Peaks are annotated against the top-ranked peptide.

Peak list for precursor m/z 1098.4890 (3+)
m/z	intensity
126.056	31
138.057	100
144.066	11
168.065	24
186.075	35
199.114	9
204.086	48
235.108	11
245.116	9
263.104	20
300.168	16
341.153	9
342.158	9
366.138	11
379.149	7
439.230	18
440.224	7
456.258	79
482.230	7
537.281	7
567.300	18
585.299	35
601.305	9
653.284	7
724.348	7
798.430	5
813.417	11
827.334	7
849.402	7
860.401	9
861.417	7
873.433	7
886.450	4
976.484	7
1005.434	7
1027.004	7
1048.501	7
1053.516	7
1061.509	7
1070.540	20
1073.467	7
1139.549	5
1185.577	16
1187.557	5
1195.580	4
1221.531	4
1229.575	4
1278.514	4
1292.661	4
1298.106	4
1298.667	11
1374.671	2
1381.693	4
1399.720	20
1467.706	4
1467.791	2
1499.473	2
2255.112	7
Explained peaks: 456.258 is y(4) | 585.299 is y(5) | 813.417 is y(7) | 1070.540 is y(9) | 1185.577 is y(10) | 1298.667 is y(11) | 1399.720 is y(12) | 263.104 is b(2) | 653.284 is b(5) | 1467.706 is b(12) | 439.230 is y(4)-NH3 | 567.300 is y(5)-H2O | 342.158 is y(6)-NH3++ | 1053.516 is y(9)-NH3 | 1381.693 is y(12)-H2O | 886.450 is y(15)-H2O++ | 849.402 is b(7)-H2O | 235.108 is a(2) | 138.057 is HexNAc fragment | 144.066 is HexNAc fragment | 168.065 is HexNAc-2H2O | 186.075 is HexNAc-H2O | 204.086 is HexNAc | 366.138 is HexHexNAc | 1229.575 is Y2++ | 2255.112 is Y1
Peptide call: DFLNYTLDEKLDEPPSR plus an N-glycan near 1241 Da; its composition is open (confidence 90%)
Neutral mass: 3292.445 Da

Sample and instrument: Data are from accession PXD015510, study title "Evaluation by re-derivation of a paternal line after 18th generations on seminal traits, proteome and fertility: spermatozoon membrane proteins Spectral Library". The sample was taken from Oryctolagus cuniculus cuniculus. The sample: strain: paternal line R; material: spermatozoa. Protease used: trypsin. Instrument of acquisition: TripleTOF 5600.